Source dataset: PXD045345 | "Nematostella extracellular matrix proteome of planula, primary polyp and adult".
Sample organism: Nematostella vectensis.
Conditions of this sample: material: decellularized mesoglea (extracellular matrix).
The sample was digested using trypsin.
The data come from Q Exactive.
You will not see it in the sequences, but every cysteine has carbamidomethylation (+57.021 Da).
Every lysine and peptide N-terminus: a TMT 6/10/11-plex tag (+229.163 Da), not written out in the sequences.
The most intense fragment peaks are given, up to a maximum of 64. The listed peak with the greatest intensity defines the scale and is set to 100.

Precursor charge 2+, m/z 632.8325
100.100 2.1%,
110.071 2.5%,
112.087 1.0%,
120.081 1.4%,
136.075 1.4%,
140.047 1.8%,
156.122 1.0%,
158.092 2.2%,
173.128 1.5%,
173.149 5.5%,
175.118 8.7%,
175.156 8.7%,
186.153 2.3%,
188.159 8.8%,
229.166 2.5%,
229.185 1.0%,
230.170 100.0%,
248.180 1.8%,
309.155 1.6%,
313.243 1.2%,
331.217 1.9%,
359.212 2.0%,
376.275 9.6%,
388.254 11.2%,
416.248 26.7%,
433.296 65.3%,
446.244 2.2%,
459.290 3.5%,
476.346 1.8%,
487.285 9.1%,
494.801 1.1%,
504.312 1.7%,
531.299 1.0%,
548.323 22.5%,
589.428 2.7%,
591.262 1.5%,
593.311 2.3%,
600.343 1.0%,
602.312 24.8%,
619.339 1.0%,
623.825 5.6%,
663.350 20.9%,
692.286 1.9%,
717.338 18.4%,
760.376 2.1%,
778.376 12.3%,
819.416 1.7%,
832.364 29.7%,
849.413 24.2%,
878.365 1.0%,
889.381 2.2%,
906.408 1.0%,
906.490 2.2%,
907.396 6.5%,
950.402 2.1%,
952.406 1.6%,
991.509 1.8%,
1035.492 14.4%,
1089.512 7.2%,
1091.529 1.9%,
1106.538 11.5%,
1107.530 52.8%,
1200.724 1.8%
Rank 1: WADDDGK
Conf.: confident, 99%
Alternative assignments: none found
PTMs: only the fixed ones
Explained intensity: 67%
Assigned peaks:
100.100 2.1% ?,
110.071 2.5% ?,
112.087 1.0% ?,
120.081 1.4% ?,
136.075 1.4% ?,
140.047 1.8% ?,
156.122 1.0% ?,
158.092 2.2% ?,
173.128 1.5% ?,
173.149 5.5% ?,
175.118 8.7% ?,
175.156 8.7% ?,
186.153 2.3% ?,
188.159 8.8% ?,
229.166 2.5% ?,
229.185 1.0% ?,
230.170 100.0% cleaved tag,
248.180 1.8% ?,
309.155 1.6% ?,
313.243 1.2% ?,
331.217 1.9% ?,
359.212 2.0% ?,
376.275 9.6% y1+,
388.254 11.2% a1+,
416.248 26.7% b1+,
433.296 65.3% y2+,
446.244 2.2% ?,
459.290 3.5% a2+,
476.346 1.8% ?,
487.285 9.1% b2+,
494.801 1.1% ?,
504.312 1.7% ?,
531.299 1.0% y3-NH3+,
548.323 22.5% y3+,
589.428 2.7% ?,
591.262 1.5% ?,
593.311 2.3% ?,
600.343 1.0% ?,
602.312 24.8% b3+,
619.339 1.0% ?,
623.825 5.6% parent-H2O++,
663.350 20.9% y4+,
692.286 1.9% ?,
717.338 18.4% b4+,
760.376 2.1% ?,
778.376 12.3% y5+,
819.416 1.7% ?,
832.364 29.7% b5+,
849.413 24.2% y6+,
878.365 1.0% ?,
889.381 2.2% b6+,
906.408 1.0% ?,
906.490 2.2% ?,
907.396 6.5% ?,
950.402 2.1% ?,
952.406 1.6% ?,
991.509 1.8% ?,
1035.492 14.4% ?,
1089.512 7.2% ?,
1091.529 1.9% ?,
1106.538 11.5% ?,
1107.530 52.8% ?,
1200.724 1.8% ?